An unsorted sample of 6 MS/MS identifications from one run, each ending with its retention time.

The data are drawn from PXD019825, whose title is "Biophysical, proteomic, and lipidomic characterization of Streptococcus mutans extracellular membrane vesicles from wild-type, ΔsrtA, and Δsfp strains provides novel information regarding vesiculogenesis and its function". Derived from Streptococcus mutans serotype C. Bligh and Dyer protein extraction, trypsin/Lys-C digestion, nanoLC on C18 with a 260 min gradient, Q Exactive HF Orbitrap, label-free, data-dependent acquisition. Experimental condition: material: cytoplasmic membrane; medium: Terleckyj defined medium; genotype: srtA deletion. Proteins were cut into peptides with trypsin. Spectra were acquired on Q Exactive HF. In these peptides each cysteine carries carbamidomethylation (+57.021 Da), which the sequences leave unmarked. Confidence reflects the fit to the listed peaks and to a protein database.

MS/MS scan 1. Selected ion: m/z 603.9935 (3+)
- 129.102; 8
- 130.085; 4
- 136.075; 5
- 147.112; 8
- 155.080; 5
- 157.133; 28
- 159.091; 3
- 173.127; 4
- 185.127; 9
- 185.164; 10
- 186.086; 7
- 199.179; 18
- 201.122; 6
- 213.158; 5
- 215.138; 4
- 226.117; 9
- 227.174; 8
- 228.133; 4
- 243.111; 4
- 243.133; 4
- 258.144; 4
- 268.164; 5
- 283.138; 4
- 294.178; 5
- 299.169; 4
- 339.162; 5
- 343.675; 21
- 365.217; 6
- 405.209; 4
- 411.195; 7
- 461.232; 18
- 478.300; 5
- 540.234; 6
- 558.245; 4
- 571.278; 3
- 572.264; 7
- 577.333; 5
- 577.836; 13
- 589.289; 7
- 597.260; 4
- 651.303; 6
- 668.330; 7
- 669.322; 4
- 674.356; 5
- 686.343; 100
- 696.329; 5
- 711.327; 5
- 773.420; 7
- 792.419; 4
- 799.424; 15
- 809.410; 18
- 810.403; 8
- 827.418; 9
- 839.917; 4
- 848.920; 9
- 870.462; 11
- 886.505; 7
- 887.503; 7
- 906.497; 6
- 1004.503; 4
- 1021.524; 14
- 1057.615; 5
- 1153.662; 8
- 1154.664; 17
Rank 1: LVNQDGLSLALPQGQEK
How sure: almost certain, 99%
Competing matches: -
Assignments: y1-H2O at 129.102, y1-NH3 at 130.085, y1 at 147.112, int. LS-CO at 173.127, a2 at 185.164, int. QG at 186.086, int. LS at 201.122, b2 at 213.158, int. PQ at 226.117, y2-H2O at 258.144, int. PQG at 283.138, y6++ at 343.675, int. PQGQ at 411.195, y4 at 461.232, int. PQGQE at 540.234, y5-H2O at 571.278, y5-NH3 at 572.264, y5 at 589.289, y6-H2O at 668.330, y6-NH3 at 669.322, y6 at 686.343, y7 at 799.424, b8-H2O at 809.410, b8 at 827.418, y8 at 870.462
Likely co-fragmented peptide: ALDNSNLLAFK, 2+, precursor 603.33. Ions: b2 at 185.127, y2 at 294.178, y3 at 365.217, y4 at 478.300, y8 at 906.497, y9 at 1021.524
RT (min): 69.7

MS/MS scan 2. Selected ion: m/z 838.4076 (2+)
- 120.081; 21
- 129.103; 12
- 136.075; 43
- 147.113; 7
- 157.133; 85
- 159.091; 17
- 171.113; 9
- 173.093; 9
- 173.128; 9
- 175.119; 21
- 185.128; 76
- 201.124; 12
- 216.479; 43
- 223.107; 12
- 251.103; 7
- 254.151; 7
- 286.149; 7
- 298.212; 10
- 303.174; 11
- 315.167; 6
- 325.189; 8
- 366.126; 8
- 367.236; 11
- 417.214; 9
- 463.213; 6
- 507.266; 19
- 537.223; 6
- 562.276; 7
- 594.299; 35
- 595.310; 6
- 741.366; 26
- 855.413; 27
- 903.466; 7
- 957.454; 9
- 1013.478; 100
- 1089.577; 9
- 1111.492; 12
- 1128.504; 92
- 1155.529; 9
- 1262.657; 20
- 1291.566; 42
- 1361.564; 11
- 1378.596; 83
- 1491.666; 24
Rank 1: AIISYDGTNFSGFQR
How sure: almost certain, 99%
Competing matches: -
Assignments: imm(F) at 120.081, imm(Y) at 136.075, a2 at 157.133, int. IS-CO at 173.128, y1 at 175.119, b2 at 185.128, int. IS at 201.124, int. SY-CO at 223.107, int. SY at 251.103, y2-NH3 at 286.149, b3 at 298.212, y2 at 303.174, int. SYD at 366.126, b4-H2O at 367.236, y4 at 507.266, y5 at 594.299, y6 at 741.366, y7 at 855.413, y9 at 1013.478, y10 at 1128.504, y11 at 1291.566, y12-NH3 at 1361.564, y12 at 1378.596
RT (min): 79.1

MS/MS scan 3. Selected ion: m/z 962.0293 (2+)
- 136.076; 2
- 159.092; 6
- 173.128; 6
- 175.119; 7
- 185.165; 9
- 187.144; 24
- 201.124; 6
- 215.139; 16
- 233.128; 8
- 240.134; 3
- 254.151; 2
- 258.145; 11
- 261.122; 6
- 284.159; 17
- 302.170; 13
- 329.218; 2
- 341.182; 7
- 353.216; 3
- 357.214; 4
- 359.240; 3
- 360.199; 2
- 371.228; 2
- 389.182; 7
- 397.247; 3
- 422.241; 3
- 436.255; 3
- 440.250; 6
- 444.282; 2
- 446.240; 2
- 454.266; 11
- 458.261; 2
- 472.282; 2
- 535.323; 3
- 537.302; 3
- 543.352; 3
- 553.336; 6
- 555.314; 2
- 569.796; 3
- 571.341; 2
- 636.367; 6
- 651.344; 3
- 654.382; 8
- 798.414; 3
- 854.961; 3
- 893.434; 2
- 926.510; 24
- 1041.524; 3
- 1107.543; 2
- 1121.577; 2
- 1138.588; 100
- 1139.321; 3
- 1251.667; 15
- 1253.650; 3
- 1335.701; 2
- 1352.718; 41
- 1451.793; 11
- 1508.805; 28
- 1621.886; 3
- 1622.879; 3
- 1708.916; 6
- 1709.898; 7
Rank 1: TLSLGVTIPDKFYELAR
How sure: almost certain, 99%
Competing matches: -
Assignments: imm(Y) at 136.076, int. LS-CO at 173.128, y1 at 175.119, a2 at 187.144, int. LS at 201.124, b2 at 215.139, int. SLG-H2O at 240.134, int. SLG at 258.145, b3-H2O at 284.159, b3 at 302.170, int. PDK at 341.182, int. SLGV at 357.214, y3 at 359.240, int. LSLG at 371.228, b4-H2O at 397.247, a5 at 444.282, b5-H2O at 454.266, b5 at 472.282, a6 at 543.352, b6-H2O at 553.336, y9++ at 569.796, b6 at 571.341, y5 at 651.344, b7-H2O at 654.382, y6 at 798.414, y15++ at 854.961, y7 at 926.510, y8 at 1041.524, y9-NH3 at 1121.577, y9 at 1138.588, y10 at 1251.667, y11-NH3 at 1335.701, y11 at 1352.718, y12 at 1451.793, y13 at 1508.805, y14 at 1621.886, y14 iso1 at 1622.879, y15 at 1708.916
RT (min): 98.9

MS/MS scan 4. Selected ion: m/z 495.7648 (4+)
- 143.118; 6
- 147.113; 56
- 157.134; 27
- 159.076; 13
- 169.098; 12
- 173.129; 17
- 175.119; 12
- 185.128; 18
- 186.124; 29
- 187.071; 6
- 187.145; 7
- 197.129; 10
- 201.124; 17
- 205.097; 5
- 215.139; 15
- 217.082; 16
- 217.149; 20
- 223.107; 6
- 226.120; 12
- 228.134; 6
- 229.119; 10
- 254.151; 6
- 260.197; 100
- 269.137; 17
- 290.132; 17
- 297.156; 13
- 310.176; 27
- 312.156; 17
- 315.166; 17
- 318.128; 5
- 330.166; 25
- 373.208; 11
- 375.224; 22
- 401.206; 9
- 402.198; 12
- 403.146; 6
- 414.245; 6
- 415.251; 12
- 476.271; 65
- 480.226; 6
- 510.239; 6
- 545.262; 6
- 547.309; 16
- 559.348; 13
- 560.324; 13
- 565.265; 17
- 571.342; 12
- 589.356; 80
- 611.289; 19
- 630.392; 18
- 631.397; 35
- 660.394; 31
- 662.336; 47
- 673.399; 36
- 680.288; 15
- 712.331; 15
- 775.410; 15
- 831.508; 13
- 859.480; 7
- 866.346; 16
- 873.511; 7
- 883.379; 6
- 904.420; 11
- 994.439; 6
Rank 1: GKESYDADKLNVALTDIK
How sure: almost certain, 99%
Competing matches: -
Assignments: y1 at 147.113, int. AL-CO at 157.134, int. DA-CO at 159.076, b2-NH3 at 169.098, int. AL at 185.128, b2 at 186.124, int. DA at 187.071, int. LT-CO at 187.145, int. LT-H2O at 197.129, int. DI-CO at 201.124, int. LT at 215.139, int. ES at 217.082, int. LN at 228.134, int. DI at 229.119, y2 at 260.197, b3-H2O at 297.156, int. LTD-H2O at 312.156, b3 at 315.166, int. LTD at 330.166, y3 at 375.224, int. ALTD at 401.206, b4 at 402.198, y4 at 476.271, b10-H2O++ at 545.262, b5 at 565.265, y5-H2O at 571.342, y5 at 589.356, b11++ at 611.289, y6 at 660.394, b6 at 680.288, b8 at 866.346, y8 at 873.511, b9 at 994.439
RT (min): 55.5

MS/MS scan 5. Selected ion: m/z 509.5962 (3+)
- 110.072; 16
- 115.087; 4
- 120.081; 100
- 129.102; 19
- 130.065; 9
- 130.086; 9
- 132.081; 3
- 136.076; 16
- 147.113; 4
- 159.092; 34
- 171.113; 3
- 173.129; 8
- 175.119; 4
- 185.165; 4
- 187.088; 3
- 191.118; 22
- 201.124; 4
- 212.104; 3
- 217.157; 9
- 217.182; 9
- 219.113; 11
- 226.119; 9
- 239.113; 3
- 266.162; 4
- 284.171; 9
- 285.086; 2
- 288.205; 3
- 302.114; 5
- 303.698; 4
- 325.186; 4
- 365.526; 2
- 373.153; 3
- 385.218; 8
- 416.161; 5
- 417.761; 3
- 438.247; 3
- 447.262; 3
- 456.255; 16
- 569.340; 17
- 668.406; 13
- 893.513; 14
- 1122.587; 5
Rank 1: FAWDNPQVLATHK
How sure: almost certain, 99%
Competing matches: -
Assignments: imm(H) at 110.072, imm(F) at 120.081, y1-H2O at 129.102, y1-NH3 at 130.086, y1 at 147.113, imm(W) at 159.092, a2 at 191.118, int. NP at 212.104, b2 at 219.113, int. PQ at 226.119, int. TH at 239.113, y2-H2O at 266.162, y2 at 284.171, int. WD at 302.114, int. PQV at 325.186, y3 at 385.218, y4-H2O at 438.247, y8++ at 447.262, y4 at 456.255, y5 at 569.340, y6 at 668.406, y8 at 893.513, y10 at 1122.587
RT (min): 62.1

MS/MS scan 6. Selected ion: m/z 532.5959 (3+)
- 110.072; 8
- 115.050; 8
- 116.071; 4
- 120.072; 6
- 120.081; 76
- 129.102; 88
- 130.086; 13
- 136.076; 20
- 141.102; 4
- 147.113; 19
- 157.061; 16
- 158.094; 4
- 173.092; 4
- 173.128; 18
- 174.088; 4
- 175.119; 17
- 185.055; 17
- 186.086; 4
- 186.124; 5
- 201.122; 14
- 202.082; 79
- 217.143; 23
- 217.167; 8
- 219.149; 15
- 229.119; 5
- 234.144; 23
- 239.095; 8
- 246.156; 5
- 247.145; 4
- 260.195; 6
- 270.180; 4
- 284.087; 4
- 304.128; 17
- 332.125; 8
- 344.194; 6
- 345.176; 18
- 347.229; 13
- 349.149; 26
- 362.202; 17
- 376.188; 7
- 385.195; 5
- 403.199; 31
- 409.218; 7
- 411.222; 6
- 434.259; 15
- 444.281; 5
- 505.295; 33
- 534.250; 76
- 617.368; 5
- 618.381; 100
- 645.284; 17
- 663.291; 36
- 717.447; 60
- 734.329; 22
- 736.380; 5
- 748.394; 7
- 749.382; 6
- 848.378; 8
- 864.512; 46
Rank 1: IKIDFMNAEGDQSK
How sure: almost certain, 99%
Competing matches: -
Assignments: imm(F) at 120.081, y1-H2O at 129.102, y1-NH3 at 130.086, y1 at 147.113, y3-NH3++ at 173.092, y2 at 234.144, y3-H2O at 344.194, y3-NH3 at 345.176, y3 at 362.202, int. IDF at 376.188, y5 at 534.250, b5 at 617.368, y6-H2O at 645.284, y6 at 663.291, y7 at 734.329, y8 at 848.378
Likely co-fragmented peptide: SNFVLASSLK, 2+, precursor 533.30. Ions: b2 at 202.082, y2 at 260.195, y3 at 347.229, b3 at 349.149, y4 at 434.259, y5 at 505.295, y6 at 618.381, y7 at 717.447, y8 at 864.512
RT (min): 54.5